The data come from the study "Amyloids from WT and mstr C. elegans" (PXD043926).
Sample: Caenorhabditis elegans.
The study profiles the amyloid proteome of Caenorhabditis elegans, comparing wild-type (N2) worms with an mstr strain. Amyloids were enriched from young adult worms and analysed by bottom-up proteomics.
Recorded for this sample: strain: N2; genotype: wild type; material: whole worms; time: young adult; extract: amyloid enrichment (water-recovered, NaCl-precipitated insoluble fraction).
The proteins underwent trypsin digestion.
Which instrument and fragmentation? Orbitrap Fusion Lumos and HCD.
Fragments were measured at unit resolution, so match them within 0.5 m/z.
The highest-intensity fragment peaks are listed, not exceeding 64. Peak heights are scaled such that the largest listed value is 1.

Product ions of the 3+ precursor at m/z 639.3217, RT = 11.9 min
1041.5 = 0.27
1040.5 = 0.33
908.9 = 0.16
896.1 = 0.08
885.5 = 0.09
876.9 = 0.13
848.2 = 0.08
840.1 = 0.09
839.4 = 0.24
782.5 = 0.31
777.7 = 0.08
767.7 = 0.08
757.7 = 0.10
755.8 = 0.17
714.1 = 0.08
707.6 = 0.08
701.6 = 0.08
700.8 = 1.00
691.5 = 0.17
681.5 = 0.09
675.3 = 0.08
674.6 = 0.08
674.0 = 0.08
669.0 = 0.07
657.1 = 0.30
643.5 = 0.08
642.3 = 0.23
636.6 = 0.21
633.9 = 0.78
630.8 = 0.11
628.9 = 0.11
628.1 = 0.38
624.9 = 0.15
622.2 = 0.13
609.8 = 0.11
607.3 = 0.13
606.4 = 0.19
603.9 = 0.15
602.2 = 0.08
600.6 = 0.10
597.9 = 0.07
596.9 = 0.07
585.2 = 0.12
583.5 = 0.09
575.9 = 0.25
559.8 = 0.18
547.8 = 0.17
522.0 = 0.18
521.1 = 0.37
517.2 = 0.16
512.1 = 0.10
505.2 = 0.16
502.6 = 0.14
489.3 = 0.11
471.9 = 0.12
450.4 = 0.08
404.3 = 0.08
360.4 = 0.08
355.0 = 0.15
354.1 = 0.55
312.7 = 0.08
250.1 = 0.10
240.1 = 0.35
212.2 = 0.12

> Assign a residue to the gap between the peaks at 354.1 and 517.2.
Measured gap 163.1 versus residue mass 163.1: a match to tyrosine (Y).

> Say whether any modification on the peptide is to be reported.
Yes, the peptide has cyclisation to pyroglutamate on the N-terminus.

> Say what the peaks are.
700.8: y13++
354.1: b3
521.1: y9++
240.1: b2
1040.5: y9
657.1: y12++
1041.5: y9 isotope
839.4: y15++ or y7-NH3
642.3: y5
559.8: y15+++
547.8: b15+++
517.2: b4
505.2: y4 or b14+++
355.0: b3 isotope
212.2: a2
885.5: b16++
404.3: y3

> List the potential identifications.
1. (-17.03)-QQNYSSGKPSTIHTKEK (0.99)

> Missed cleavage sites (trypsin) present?
Count: 1. Location: after K15.

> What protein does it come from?
Calponin-like protein OV9M (clik-1, Q23050), residues 79 to 95.